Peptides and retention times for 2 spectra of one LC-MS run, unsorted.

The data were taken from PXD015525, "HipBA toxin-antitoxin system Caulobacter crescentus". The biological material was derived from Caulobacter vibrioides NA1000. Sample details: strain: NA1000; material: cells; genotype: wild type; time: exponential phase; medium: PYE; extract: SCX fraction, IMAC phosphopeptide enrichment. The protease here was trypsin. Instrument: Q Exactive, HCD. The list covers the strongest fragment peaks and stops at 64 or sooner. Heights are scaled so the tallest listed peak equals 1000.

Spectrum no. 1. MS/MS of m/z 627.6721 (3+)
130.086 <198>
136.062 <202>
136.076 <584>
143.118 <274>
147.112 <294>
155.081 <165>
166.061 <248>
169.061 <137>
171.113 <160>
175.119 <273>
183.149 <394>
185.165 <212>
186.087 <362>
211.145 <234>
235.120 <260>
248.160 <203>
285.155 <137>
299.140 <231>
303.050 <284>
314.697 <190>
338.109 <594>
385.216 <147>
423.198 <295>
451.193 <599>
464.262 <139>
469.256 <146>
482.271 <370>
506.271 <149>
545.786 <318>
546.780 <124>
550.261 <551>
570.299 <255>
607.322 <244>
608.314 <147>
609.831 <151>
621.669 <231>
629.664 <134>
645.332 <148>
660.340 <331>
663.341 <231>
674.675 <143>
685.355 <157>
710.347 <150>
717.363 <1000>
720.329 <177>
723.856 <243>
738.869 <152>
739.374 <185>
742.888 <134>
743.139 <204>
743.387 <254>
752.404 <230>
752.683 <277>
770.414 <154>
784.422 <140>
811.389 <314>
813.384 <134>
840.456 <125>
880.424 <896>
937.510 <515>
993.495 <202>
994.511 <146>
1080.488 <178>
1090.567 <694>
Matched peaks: y1 +R 175.119; y8 660.340; y9 +G 717.363; y10 +Y 880.424; y12 +PL 1090.567; y12(2+) 545.786; y13(2+) +K 609.831; b1 +(fo)-H 166.061; b3 +GD 338.109; b4 +I 451.193; b5 +V 550.261; b6 +L 663.341; y4-NH3 385.216; b6-H2O 645.332; a4 423.198; precursor-H2O(3+) 621.669; int(VA-CO) 143.118; int(VA) 171.113; int(PL-CO) 183.149; int(PL) 211.145; Imm-Y 136.076
Assignment: (fo)-HGDIVLKPLYGGGGSGVAR (probable)
Eluted at 22.6 min

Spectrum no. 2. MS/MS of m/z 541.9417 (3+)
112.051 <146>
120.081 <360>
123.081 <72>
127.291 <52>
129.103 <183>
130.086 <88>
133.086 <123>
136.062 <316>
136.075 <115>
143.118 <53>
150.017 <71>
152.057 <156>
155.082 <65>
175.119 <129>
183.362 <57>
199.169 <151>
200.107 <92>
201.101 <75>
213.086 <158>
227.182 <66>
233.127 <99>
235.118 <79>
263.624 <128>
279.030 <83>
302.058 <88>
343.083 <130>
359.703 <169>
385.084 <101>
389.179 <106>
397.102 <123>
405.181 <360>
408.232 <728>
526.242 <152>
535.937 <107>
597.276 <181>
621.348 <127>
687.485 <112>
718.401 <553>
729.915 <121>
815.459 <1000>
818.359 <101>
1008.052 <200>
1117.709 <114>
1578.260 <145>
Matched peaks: y1 +R 175.119; y4 +WIF 621.348; y5 +P 718.401; y5(2+) 359.703; y6 +P 815.459; y6(2+) 408.232; b3 +PYQ 389.179; b4 +H 526.242; b4(2+) 263.624; b5 +A 597.276; b7(2+) +PD 405.181; a2 233.127; precursor-H2O(3+) 535.937; int(PD) 213.086; Imm-F 120.081; Imm-Y 136.075
Assignment: PYQHAPDPPWIFR (secure)
Eluted at 26.2 min